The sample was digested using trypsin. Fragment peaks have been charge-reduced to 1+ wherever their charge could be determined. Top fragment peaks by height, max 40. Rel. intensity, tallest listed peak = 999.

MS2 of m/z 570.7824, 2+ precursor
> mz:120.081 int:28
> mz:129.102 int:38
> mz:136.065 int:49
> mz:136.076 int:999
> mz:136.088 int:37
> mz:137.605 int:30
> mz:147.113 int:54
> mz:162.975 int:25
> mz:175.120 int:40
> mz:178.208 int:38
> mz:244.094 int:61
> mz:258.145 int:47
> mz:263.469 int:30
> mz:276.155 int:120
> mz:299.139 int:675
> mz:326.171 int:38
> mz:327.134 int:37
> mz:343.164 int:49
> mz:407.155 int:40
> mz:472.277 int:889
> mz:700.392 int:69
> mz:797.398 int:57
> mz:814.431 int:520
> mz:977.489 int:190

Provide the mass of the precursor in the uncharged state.
1139.550 Da, found by subtracting 1.00728 from the m/z and multiplying the difference by 2.

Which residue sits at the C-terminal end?
Lysine [K].

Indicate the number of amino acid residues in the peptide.
Peptide length = 9 residues.

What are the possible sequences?
YYNEVPVEK
Assignment confidence: 99%

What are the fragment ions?
129.10 (y1-H2O+), 136.08 (imm Y), 147.11 (y1+), 244.09 (int. NE), 258.15 (y2-H2O+), 276.16 (y2+), 299.14 (a2+), 326.17 (int. EVP), 327.13 (b2+), 343.16 (int. NEV), 407.16 (int. YNE), 472.28 (y4+), 700.39 (y6+), 797.40 (y7-NH3+), 814.43 (y7+), 977.49 (y8+)